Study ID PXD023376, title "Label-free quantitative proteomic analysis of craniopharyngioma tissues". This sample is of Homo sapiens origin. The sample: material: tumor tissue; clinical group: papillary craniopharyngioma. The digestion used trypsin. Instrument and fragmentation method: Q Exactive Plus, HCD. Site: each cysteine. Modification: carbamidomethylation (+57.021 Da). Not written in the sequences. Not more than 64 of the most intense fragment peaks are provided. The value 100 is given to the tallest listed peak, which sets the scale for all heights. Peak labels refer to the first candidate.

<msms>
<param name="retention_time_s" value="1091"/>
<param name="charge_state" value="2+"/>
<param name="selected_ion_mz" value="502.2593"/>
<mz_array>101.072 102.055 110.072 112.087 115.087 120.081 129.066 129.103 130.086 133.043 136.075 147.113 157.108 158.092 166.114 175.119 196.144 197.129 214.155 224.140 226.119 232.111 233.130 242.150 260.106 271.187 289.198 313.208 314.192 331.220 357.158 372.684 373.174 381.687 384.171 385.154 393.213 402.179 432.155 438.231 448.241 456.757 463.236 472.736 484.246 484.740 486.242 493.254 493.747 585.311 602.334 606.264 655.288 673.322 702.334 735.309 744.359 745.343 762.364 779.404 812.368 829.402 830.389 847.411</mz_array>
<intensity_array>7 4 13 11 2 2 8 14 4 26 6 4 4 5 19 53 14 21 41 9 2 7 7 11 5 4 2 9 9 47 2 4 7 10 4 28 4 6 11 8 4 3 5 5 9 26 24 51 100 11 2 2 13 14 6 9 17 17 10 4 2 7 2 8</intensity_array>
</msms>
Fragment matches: 175.12: y1, 331.22: y2, 602.33: y5, 762.36: y6, 381.69: y6(2+), 438.23: y7(2+), 242.15: b2, 402.18: b3, 829.40: b7, 157.11: y1-H2O, 158.09: y1-NH3, 313.21: y2-H2O, 314.19: y2-NH3, 486.24: y4-NH3, 585.31: y5-NH3, 744.36: y6-H2O, 745.34: y6-NH3, 372.68: y6-H2O(2+), 373.17: y6-NH3(2+), 224.14: b2-H2O, 384.17: b3-H2O, 385.15: b3-NH3, 655.29: b6-H2O, 812.37: b7-NH3, 101.07: a1, 214.16: a2, 493.25: precursor-H2O(2+), 493.75: precursor-NH3(2+), 232.11: int. CV-CO, 260.11: int. CV, 432.16: int. CVGD, 112.09: R-NH3 immonium, 133.04: C(cam) immonium
Best match: QICVGDRR
Confidence: 99%
Formula: C39H70N16O13S
Calculated monoisotopic mass: 1002.5029 Da
Mass error: +1.1 ppm
Intensity explained: 72%
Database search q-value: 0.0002
Protein match: Cathepsin G (CTSG, P08311)
Location: 184-191
Order not fixed by the main ion series: V4-D6